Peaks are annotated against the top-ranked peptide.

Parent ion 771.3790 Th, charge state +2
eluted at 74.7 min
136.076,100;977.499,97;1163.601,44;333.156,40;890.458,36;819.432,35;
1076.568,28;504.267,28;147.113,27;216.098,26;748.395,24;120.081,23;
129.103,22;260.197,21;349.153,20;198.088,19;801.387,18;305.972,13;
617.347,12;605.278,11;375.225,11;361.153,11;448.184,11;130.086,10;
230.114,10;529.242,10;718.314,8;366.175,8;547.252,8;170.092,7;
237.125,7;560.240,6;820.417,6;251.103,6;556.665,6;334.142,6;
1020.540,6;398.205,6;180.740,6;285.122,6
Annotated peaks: 147.113: y1 +K; 260.197: y2 +L; 375.225: y3 +D; 504.267: y4 +E; 617.347: y5 +I; 748.395: y6 +M; 819.432: y7 +A; 977.499: y9 +SA; 1076.568: y10 +V; 1163.601: y11 +S; 216.098: b3 +GGT; 129.103: y1-18; 130.086: y1-17; 198.088: b3-18; 361.153: b4-18; 448.184: b5-18; 547.252: b6-18; 230.114: internal-SAA; 251.103: internal-YS; 136.076: imm. Y
Top hit: GGTYSVSAAMIEDLK
Chance of being right: 0.99
Lower-ranked matches: none in contention
Mods: none; Chemical formula: C66H108N16O24S; Theoretical neutral mass: 1540.7443 Da; Error: -0.6 ppm; Intensity explained: 69%; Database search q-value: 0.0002; Protein match: Probable butyrate kinase (buk, Q18CK3); Location: 86-100; Precursor neutral mass: 1540.743 Da

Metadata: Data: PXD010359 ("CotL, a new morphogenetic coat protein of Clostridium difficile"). The biological material was derived from Clostridioides difficile 630. Experimental condition: strain: 630; material: spores; extract: total spore proteins, urea 8 M. The proteins were cleaved with trypsin. Spectra were recorded on Q Exactive HF using HCD fragmentation.